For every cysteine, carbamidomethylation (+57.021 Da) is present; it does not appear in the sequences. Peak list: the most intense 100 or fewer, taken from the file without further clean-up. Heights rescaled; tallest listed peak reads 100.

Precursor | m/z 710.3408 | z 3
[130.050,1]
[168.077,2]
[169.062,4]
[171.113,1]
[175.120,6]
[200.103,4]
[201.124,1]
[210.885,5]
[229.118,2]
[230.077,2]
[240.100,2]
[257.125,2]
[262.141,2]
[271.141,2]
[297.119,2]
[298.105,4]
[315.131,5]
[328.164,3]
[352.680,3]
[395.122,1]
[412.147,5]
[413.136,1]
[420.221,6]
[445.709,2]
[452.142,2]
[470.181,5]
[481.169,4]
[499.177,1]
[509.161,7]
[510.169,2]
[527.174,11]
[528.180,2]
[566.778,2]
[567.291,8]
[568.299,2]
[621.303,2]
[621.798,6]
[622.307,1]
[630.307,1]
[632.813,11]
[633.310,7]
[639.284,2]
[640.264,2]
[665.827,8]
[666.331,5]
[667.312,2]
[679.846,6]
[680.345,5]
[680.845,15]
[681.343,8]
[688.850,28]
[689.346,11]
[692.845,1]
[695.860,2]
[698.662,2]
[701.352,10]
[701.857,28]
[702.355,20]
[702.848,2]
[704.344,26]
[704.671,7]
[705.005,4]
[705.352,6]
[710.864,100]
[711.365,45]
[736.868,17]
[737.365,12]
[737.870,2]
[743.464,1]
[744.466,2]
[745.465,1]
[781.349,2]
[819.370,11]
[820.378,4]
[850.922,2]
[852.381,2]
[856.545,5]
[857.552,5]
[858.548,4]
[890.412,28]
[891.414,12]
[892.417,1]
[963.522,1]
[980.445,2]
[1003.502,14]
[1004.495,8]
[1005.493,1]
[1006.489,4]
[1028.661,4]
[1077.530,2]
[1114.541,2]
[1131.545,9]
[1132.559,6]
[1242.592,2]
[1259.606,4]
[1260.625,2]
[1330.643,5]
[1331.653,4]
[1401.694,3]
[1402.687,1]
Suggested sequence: QGEDGGIAAAQQIADHFSSAR
Match probability: 99%
Monoisotopic mass: 2127.9934 Da
Precursor mass error: +3.4 ppm
Backbone bonds with an ion: 13 of 20
From protein: Outer membrane lipoprotein carrier protein LolA (BruAb1_1978, Q57AQ2)
Taxon: Brucella abortus
Observed mass: 2128.001 Da
Specificity: one end was not made by the enzyme
Labelled peaks: y(1) = 175.120; y(4) = 420.221; y(5) = 567.291; y(6) = 704.344; y(6)(2+) = 352.680; y(7) = 819.370; y(8) = 890.412; y(8)(2+) = 445.709; y(9) = 1003.502; y(10) = 1131.545; y(11) = 1259.606; y(11)(2+) = 630.307; y(12) = 1330.643; y(12)(2+) = 665.827; y(13) = 1401.694; y(13)(2+) = 701.352; y(14)(2+) = 736.868; b(3) = 315.131; y(10)-NH3 = 1114.541; y(11)-NH3 = 1242.592; y(11)-H2O(2+) = 621.303; y(11)-NH3(2+) = 621.798; y(13)-NH3(2+) = 692.845; b(2)-H2O = 168.077; b(2)-NH3 = 169.062; b(3)-H2O = 297.119; b(3)-NH3 = 298.105; b(4)-H2O = 412.147; b(4)-NH3 = 413.136; b(6)-NH3 = 527.174; b(7)-H2O = 639.284; b(7)-NH3 = 640.264; b(9)-H2O = 781.349; b(10)-H2O = 852.381; b(11)-H2O = 980.445; internal GI = 171.113; internal AQ = 200.103; internal DGG = 230.077; internal QQ = 257.125; internal AAQ = 271.141; internal AQQ = 328.164; b(6)-NH3 M+1 = 528.180; y(5) M+1 = 568.299; y(12)(2+) M+1 = 666.331; y(6) M+1 = 705.352; y(14)(2+) M+1 = 737.365; y(14)(2+) M+2 = 737.870; y(7) M+1 = 820.378; y(8) M+1 = 891.414; y(8) M+2 = 892.417; y(12) M+1 = 1331.653; y(13) M+1 = 1402.687

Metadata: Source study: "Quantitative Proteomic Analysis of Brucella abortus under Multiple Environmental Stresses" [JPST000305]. Material from Brucella abortus was analysed. The sample: strain: 104-M; material: cells. The digest was prepared with trypsin. Recorded on Q Exactive.